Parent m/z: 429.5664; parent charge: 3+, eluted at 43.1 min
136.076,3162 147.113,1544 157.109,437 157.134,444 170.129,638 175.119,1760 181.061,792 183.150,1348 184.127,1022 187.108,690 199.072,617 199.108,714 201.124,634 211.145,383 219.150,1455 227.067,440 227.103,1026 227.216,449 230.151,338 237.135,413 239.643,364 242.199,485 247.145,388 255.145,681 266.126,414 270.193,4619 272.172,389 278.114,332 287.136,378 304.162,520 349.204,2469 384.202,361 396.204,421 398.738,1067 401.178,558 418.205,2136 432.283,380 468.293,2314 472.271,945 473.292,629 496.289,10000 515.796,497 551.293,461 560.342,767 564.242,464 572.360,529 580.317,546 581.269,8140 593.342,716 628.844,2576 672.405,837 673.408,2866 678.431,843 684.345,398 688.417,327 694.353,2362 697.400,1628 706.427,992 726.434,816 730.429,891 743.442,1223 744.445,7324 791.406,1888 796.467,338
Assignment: RLPEPLYNER
ID confidence: 99%
Calculated monoisotopic mass: 1285.6779 Da
Share of listed intensity explained: 56%
Bond coverage: 8 of 9
Taxon: Danio rerio
Precursor neutral mass: 1285.677 Da
Marked peaks:
* 175.119 = y1
* 304.162 = y2
* 418.205 = y3
* 581.269 = y4
* 694.353 = y5
* 791.406 = y6
* 396.204 = y6++
* 270.193 = b2
* 184.127 = b3++
* 496.289 = b4
* 593.342 = b5
* 706.427 = b6
* 157.109 = y1-H2O
* 287.136 = y2-NH3
* 401.178 = y3-NH3
* 564.242 = y4-NH3
* 239.643 = b4-H2O++
* 688.417 = b6-H2O
* 242.199 = a2
* 468.293 = a4
* 678.431 = a6
* 183.150 = internal-LP-CO
* 199.108 = internal-PE-CO
* 211.145 = internal-LP
* 227.103 = internal-PE
* 278.114 = internal-YN
* 136.076 = immonium Y

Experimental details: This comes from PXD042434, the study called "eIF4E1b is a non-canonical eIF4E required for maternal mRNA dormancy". Organism of origin: Danio rerio. Proteolytic enzyme: trypsin. Peptide fragmentation: HCD.